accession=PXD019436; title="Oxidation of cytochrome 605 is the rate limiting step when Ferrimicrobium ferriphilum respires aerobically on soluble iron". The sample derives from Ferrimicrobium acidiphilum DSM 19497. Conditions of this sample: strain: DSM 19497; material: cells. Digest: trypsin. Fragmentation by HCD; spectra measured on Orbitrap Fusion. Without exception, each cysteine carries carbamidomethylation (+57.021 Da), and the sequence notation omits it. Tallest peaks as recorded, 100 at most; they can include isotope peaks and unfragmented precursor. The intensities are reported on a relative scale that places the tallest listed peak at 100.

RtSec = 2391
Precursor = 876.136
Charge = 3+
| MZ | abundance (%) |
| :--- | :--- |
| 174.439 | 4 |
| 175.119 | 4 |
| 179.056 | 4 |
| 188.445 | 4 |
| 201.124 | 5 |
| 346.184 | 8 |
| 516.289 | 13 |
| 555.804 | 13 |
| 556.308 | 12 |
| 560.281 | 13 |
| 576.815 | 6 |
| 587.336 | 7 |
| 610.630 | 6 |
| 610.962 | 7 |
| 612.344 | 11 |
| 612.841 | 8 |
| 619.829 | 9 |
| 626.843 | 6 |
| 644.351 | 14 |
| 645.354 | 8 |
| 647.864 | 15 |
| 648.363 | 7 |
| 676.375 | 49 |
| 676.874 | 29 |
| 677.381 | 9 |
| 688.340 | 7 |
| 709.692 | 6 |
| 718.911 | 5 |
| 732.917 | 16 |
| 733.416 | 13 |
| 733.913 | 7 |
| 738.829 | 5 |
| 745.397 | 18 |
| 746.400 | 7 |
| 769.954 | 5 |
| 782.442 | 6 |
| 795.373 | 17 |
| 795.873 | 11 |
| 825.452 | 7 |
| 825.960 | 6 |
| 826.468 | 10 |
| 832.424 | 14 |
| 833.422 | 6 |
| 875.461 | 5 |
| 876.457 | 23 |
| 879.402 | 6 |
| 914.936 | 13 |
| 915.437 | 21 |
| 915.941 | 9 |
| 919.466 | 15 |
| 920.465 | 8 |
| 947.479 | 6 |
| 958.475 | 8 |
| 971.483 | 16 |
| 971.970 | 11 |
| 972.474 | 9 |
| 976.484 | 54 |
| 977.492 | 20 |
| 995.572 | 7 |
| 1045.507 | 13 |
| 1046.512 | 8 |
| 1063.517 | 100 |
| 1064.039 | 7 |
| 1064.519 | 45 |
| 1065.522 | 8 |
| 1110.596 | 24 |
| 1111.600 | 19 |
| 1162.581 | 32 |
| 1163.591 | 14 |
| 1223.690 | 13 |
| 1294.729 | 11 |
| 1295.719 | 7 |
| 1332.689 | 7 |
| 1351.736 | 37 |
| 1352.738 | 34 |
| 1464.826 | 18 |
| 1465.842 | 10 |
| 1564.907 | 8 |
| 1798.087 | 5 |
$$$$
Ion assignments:
- 175.12: y1 +R
- 346.18: y3 +GN
- 516.29: y5 +GL
- 644.35: y7 +GA
- 745.40: y8 +T
- 832.42: y9 +S
- 919.47: y10 +S
- 976.48: y11 +G
- 1063.52: y12 +S
- 1162.58: y13 +V
- 1332.69: y15 +GL
- 995.57: b9
- 1110.60: b10 +D
- 555.80: b10^2
- 1223.69: b11 +I
- 612.34: b11^2
- 1294.73: b12 +A
- 647.86: b12^2
- 1351.74: b13 +G
- 676.38: b13^2
- 1464.83: b14 +L
- 732.92: b14^2
- 782.44: b15^2 +V
- 958.48: y11-H2O
- 1045.51: y12-H2O
- 556.31: b10^2 iso1
- 612.84: b11^2 iso1
- 645.35: y7 iso1
- 648.36: b12^2 iso1
- 676.87: b13^2 iso1
- 677.38: b13^2 iso2
- 733.42: b14^2 iso1
- 733.91: b14^2 iso2
- 746.40: y8 iso1
- 833.42: y9 iso1
- 920.47: y10 iso1
- 977.49: y11 iso1
- 1046.51: y12-H2O iso1
- 1064.52: y12 iso1
- 1065.52: y12 iso2
- 1111.60: b10 iso1
- 1163.59: y13 iso1
- 1352.74: b13 iso1
- 1465.84: b14 iso1
Putative peptide: LVYAHIQVADIAGLVSGSSTGAGLGNR, probability 0.99
Modifications: none
Chemical formula: C114H188N34O37
Monoisotopic mass: 2625.3875 Da
Bonds covered: 15 of 26
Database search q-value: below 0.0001
Source protein: Ribosome-binding ATPase YchF (ychF, A0A0D8FXZ4)
Location: 62-88
Protein's organism: Ferrimicrobium acidiphilum
Residues the ladder does not order: L1-A9, G21-A22, G23-L24, G25-N26